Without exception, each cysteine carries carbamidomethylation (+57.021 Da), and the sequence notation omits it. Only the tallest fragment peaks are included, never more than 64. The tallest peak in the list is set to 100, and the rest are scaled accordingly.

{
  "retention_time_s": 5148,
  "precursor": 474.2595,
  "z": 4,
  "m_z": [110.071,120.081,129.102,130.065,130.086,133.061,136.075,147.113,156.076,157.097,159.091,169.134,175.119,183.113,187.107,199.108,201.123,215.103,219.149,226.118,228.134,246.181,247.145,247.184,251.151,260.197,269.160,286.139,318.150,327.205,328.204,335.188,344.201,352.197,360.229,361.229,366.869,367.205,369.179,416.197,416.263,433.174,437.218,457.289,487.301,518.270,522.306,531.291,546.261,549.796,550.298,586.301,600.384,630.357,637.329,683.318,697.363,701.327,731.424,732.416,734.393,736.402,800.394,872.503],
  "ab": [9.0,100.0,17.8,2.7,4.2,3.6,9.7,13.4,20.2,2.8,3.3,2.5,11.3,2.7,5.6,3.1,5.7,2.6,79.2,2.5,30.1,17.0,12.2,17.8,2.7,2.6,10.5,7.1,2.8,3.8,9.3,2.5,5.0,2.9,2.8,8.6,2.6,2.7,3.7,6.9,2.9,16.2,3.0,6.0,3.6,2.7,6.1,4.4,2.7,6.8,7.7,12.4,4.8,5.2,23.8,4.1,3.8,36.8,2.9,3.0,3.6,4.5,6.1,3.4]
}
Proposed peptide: GIHELFVPENKVDQIR, probability 99%
Precursor mass error: -1.0 ppm; Share of listed intensity explained: 27%; Bond coverage: 9 of 15; Observed mass: 1893.009 Da
Annotation: 175.119: y1+, 416.263: y3+, 531.291: y4+, 630.357: y5+, 872.503: y7+, 549.796: y9++, 366.869: y9+++, 437.218: b4+, 550.298: b5+, 697.363: b6+, 522.306: a5+, 360.229: int(LFV), 110.071: immonium H, 120.081: immonium F, 367.205: y9+++ M+1

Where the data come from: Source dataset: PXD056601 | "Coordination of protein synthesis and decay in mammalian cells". Biological source: Mus musculus. Proteins were cut into peptides with trypsin. The mass spectrometer used was Orbitrap Exploris 480, with HCD as the fragmentation method.